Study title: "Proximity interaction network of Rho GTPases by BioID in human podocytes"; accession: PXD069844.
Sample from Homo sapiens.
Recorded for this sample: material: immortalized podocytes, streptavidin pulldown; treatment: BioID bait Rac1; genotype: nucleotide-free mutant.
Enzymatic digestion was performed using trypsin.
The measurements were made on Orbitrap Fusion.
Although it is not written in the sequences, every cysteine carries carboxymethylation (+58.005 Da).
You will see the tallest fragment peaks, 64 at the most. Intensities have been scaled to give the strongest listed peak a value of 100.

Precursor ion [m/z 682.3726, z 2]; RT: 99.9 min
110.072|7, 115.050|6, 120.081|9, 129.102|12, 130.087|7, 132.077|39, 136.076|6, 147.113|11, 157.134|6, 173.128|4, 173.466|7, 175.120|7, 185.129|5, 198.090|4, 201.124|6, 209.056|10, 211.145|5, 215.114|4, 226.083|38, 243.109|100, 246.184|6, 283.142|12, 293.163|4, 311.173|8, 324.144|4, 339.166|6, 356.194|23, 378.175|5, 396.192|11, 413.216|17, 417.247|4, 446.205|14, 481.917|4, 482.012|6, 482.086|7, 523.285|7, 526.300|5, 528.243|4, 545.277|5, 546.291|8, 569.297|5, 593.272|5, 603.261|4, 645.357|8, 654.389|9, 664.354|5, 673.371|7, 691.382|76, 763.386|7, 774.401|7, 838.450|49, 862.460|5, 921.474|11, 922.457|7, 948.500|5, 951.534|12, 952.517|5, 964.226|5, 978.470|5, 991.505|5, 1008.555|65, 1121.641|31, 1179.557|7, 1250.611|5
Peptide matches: {"NQIGIFPANYVK": "confident, 99%"}
Modified residues: none; Calculated mass: 1362.7296 Da; Precursor mass error: +0.8 ppm; Bond coverage: 8 of 11; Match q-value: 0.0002; Organism: Homo sapiens; Residues whose order the peaks leave open: N1-Q2, P7-A8, N9-Y10
Interpreted peaks:
147.113: y1
246.184: y2
523.285: y4
691.382: y6
838.450: y7
951.534: y8
1008.555: y9
1121.641: y10
243.109: b2
356.194: b3
413.216: b4
526.300: b5
673.371: b6
129.102: y1-H2O
130.087: y1-NH3
226.083: b2-NH3
339.166: b3-NH3
396.192: b4-NH3
215.114: a2
283.142: internal-PAN
446.205: internal-PANY
545.277: internal-PANYV
120.081: immonium F
136.076: immonium Y
Another precursor seems to contribute: IAEEFEVELER, charge 2, m/z 682.34; its peaks: y1 175.120, b2 185.129, y3 417.247, y4 546.291, y5 645.357, y6 774.401, y7 921.474, y9 1179.557